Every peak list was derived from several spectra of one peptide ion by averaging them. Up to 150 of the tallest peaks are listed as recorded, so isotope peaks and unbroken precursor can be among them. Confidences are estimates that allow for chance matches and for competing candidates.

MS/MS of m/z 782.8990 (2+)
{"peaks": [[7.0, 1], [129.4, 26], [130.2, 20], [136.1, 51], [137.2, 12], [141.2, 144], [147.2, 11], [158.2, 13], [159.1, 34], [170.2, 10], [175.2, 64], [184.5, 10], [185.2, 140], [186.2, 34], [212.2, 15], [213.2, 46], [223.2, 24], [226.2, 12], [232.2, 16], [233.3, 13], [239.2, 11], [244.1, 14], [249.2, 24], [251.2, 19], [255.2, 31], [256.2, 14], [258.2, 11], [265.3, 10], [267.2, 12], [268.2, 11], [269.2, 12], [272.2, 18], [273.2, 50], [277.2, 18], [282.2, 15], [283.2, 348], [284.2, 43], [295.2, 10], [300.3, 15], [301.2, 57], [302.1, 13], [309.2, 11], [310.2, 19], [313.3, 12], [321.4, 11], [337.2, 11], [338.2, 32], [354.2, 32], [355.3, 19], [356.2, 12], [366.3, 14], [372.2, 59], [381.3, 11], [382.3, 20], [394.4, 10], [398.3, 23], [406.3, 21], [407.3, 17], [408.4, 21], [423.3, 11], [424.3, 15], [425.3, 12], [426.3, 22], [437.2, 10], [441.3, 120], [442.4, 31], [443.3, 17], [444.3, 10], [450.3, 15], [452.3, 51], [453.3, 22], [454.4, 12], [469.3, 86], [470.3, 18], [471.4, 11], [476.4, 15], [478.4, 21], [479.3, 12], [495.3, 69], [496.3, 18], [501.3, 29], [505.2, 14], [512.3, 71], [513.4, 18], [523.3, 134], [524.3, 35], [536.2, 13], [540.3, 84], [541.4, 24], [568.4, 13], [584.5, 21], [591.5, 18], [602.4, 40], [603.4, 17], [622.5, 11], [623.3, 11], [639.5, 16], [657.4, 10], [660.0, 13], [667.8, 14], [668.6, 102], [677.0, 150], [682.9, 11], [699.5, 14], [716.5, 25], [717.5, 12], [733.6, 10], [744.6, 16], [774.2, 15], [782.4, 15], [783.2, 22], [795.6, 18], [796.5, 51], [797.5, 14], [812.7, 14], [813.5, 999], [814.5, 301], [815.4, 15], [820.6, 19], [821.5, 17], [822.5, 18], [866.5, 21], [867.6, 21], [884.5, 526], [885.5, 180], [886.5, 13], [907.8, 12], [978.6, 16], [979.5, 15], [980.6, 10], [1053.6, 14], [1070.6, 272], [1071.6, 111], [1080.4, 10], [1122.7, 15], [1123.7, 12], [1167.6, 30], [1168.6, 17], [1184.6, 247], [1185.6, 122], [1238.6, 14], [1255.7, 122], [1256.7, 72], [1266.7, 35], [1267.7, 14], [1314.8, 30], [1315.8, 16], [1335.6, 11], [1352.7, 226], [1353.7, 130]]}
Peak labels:
136.1: immonium Y
159.1: immonium W
175.2: y(1)
185.2: a(2)
213.2: b(2)
338.2: y(2)
478.4: b(5)-NH3
495.3: b(5)
496.3: b(5) iso1
501.3: y(3)
602.4: y(4)
603.4: y(4) iso1
677.0: y(11)++
716.5: y(5)
717.5: y(5) iso1
796.5: y(6)-NH3
797.5: y(6)-NH3 iso1
813.5: y(6)
814.5: y(6) iso1
866.5: y(7)-H2O
884.5: y(7)
885.5: y(7) iso1
1070.6: y(8)
1071.6: y(8) iso1
1167.6: y(9)-NH3
1168.6: y(9)-NH3 iso1
1184.6: y(9)
1185.6: y(9) iso1
1255.7: y(10)
1256.7: y(10) iso1
1352.7: y(11)
1353.7: y(11) iso1
Rank 1: VIPANWAPNTYYR, probability 0.99
Modified residues: none
Molecular formula: C74H105N19O19
Intensity explained: 58%
Order not fixed by the main ion series: V1-I2

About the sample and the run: Species: Zea mays. The fragmentation method was HCD. Fragments were measured at unit resolution, so match them within 0.5 m/z.